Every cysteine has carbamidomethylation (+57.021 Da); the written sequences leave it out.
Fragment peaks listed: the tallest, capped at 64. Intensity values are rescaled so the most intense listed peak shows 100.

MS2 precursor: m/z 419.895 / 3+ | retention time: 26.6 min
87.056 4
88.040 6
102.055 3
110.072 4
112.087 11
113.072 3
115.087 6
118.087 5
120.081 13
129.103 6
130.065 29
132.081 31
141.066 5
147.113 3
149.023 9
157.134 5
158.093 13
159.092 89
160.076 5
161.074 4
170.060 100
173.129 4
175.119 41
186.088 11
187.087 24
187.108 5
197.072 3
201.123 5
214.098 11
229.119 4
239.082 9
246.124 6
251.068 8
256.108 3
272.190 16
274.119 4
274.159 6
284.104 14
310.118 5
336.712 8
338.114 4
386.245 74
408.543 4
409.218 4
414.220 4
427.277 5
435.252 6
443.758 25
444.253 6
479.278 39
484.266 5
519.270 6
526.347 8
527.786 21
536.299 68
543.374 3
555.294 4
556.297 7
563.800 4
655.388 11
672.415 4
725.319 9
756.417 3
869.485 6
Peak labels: 159.092 (W immonium), 386.245 (y6^2+), 536.299 (y9^2+), 175.119 (y1), 479.278 (y8^2+), 443.758 (y7^2+), 527.786 (y9-NH3^2+), 272.190 (y4^2+), 284.104 (b2-NH3), 158.093 (y1-NH3), 186.088 (int(NA)), 655.388 (y5-NH3), 112.087 (R-NH3 immonium), 336.712 (y5^2+), 526.347 (y4-NH3), 869.485 (y7-NH3), 88.040 (D immonium), 201.123 (int(VE-CO)), 427.277 (y3-NH3), 672.415 (y5), 414.220 (p-NH3^3+), 229.119 (int(VE)), 87.056 (N immonium), 543.374 (y4), 102.055 (E immonium)
First choice: WNADVEVIRR [firm, 99%]
Modifications: none | Elemental formula: C55H88N18O16 | Explained intensity: 56% | Precursor neutral mass: 1256.663 Da | Order not fixed by the main ion series: V7-R9

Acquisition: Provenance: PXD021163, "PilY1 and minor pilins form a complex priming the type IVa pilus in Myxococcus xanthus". Sample source (organism): Myxococcus xanthus DK 1622. The sample: strain: DK1622 derivative. The protease here was trypsin. Instrument for these spectra: Q Exactive.